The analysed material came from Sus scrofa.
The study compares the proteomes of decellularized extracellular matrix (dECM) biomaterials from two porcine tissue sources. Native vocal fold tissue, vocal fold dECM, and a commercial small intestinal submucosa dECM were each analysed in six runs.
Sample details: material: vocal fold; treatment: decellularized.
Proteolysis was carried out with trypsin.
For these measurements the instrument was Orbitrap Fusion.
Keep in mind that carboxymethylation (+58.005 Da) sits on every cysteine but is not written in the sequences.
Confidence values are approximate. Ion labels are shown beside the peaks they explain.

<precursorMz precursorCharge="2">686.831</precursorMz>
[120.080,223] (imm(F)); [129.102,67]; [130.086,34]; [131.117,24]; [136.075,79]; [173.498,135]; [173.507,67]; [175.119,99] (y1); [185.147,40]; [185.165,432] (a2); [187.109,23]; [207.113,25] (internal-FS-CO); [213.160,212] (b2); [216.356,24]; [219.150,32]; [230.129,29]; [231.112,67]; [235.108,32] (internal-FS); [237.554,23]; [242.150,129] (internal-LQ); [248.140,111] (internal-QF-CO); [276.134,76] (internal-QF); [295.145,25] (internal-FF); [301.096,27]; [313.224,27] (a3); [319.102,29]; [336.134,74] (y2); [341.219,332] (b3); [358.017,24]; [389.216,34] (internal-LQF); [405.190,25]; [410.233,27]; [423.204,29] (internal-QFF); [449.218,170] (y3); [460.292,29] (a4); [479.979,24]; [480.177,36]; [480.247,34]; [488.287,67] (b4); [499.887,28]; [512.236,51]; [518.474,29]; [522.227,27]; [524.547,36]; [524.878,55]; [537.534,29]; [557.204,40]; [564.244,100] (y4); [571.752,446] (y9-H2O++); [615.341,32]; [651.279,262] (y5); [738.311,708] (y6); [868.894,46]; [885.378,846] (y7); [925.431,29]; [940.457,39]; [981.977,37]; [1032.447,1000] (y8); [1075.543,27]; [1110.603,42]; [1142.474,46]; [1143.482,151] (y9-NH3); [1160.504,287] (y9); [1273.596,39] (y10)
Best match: VLQFFSSDICR - 99%
Mods: only the fixed ones
Theoretical neutral mass: 1371.6493 Da
Bonds covered: 10 of 10
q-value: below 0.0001
Measured neutral mass: 1371.647 Da